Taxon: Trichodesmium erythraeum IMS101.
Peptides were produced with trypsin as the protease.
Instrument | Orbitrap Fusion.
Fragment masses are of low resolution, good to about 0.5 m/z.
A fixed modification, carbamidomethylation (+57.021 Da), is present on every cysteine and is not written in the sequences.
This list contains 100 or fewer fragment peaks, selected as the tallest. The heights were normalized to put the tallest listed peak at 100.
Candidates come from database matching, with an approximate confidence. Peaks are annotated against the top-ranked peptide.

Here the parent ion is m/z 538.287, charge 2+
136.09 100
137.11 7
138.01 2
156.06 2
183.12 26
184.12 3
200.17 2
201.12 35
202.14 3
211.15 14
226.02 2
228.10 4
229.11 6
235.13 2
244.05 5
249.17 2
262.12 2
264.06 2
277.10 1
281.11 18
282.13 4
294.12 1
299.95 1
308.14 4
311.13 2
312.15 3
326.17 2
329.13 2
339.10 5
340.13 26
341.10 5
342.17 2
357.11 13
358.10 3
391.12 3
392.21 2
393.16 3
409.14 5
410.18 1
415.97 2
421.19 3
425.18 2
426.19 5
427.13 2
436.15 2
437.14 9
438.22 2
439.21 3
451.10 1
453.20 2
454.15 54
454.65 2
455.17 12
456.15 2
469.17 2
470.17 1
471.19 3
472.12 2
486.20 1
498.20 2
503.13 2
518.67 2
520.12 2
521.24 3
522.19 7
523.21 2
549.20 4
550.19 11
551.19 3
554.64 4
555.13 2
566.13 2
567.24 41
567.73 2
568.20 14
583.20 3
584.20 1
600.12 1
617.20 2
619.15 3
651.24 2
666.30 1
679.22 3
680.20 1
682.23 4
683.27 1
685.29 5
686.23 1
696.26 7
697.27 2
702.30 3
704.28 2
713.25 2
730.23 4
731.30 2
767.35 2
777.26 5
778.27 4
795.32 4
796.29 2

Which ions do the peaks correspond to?
281.11	y2
229.11	b2
326.17	b3
439.21	b4
682.23	b6
795.32	b7
211.15	b2-H2O
308.14	b3-H2O
421.19	b4-H2O
550.19	b5-H2O
201.12	a2
136.09	Imm-Y
551.19	b5-H2O 13C
683.27	b6 13C
796.29	b7 13C

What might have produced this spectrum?
EVPIENLYV
Confidence: 0.98